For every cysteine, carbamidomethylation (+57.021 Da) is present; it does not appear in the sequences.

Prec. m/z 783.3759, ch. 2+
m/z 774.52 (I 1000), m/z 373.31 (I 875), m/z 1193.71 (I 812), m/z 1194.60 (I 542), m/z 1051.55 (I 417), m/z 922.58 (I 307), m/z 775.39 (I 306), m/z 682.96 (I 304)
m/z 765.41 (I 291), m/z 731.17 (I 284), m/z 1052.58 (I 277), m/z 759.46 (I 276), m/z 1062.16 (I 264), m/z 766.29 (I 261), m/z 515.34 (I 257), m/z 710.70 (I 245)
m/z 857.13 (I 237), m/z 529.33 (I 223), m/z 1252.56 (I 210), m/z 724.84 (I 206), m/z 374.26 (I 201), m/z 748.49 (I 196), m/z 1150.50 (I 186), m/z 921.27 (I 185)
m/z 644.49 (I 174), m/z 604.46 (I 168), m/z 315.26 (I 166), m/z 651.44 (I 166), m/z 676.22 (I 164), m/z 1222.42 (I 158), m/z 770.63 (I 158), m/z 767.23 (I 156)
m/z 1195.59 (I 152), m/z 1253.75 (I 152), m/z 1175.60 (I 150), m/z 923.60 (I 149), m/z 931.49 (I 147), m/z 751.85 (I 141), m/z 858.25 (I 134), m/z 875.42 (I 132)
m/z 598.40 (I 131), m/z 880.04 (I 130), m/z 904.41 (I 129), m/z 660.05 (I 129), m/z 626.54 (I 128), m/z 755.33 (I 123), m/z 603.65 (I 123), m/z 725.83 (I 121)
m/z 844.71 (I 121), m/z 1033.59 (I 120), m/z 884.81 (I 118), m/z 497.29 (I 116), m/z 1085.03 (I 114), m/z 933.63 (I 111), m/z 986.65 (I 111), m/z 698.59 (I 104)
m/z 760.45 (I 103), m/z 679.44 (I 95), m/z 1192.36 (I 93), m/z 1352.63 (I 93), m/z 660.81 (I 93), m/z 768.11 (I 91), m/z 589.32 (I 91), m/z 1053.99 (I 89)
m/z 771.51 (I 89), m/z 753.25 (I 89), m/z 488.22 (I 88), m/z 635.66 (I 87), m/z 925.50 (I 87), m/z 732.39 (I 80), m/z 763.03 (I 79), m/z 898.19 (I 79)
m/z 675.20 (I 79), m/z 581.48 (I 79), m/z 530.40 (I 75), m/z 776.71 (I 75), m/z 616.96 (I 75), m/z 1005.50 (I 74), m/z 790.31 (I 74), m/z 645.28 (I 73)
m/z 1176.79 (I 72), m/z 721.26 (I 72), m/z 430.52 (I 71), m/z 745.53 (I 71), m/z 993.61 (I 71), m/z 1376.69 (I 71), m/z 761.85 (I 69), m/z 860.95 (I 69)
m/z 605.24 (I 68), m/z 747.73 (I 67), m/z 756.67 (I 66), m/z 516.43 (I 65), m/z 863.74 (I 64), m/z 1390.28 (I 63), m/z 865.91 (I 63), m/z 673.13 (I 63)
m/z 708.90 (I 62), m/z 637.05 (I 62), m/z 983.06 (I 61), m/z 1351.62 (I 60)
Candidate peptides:
  SQVTVEYN[Deamidated]DGVPTR	medium, 65%
Observed mass: 1564.737 Da
Labelled peaks: 315.26 b3; 373.31 y3; 374.26 y3 M+1; 497.29 b5-18; 515.34 b5; 516.43 b5 M+1; 529.33 y5; 530.40 y5 M+1; 644.49 y6 or b6; 676.22 y12^2; 759.46 y7; 760.45 y7 M+1; 774.52 prec-18^2; 790.31 b7-17; 904.41 b8-18 or y8-18; 922.58 y8; 923.60 y8 M+1; 1033.59 y9-18; 1051.55 y9; 1052.58 y9 M+1; 1150.50 y10; 1175.60 b11-18; 1176.79 b11-18 M+1; 1193.71 b11; 1194.60 b11 M+1

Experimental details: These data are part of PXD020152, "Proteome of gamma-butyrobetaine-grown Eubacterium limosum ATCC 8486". Organism: Eubacterium limosum. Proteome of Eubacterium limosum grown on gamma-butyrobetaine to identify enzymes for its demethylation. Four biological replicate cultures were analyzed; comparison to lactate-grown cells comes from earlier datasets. The peptides result from digestion with trypsin. Spectra from Orbitrap Fusion. Fragment m/z values are accurate only to about 0.5.